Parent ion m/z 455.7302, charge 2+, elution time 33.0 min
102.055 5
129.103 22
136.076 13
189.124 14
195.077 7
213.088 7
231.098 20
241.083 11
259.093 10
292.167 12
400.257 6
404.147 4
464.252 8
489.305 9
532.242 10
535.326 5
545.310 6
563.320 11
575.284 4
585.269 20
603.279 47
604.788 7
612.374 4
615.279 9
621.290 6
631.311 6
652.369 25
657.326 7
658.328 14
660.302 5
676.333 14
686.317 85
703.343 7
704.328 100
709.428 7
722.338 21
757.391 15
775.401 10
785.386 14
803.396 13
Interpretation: EEYKATVA (confidence 99%)
Chemical formula: C40H63N9O15; Theoretical neutral mass: 909.4444 Da; Explained intensity: 54%; Backbone bonds with an ion: 4 of 7; Measured neutral mass: 909.446 Da
Matched peaks:
102.055 5 a1
129.103 22 none
136.076 13 Y immonium
189.124 14 y2
195.077 7 none
213.088 7 none
231.098 20 a2
241.083 11 b2-H2O
259.093 10 b2
292.167 12 internal-YK
400.257 6 internal-KATV
404.147 4 b3-H2O
464.252 8 internal-YKAT
489.305 9 y5
532.242 10 b4-H2O
535.326 5 none
545.310 6 none
563.320 11 none
575.284 4 none
585.269 20 none
603.279 47 b5-H2O
604.788 7 none
612.374 4 none
615.279 9 none
621.290 6 b5
631.311 6 none
652.369 25 y6
657.326 7 none
658.328 14 none
660.302 5 none
676.333 14 none
686.317 85 none
703.343 7 none
704.328 100 b6-H2O
709.428 7 none
722.338 21 b6
757.391 15 none
775.401 10 none
785.386 14 none
803.396 13 b7-H2O

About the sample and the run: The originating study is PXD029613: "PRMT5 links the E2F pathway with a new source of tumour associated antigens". Species sampled: Homo sapiens. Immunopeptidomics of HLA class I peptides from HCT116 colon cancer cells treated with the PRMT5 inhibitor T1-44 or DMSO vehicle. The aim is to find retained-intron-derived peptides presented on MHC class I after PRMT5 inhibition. Experimental condition: strain: HCT116; material: colon cancer cells. Sample preparation did not include digestion with a protease. Run on Orbitrap Fusion Lumos.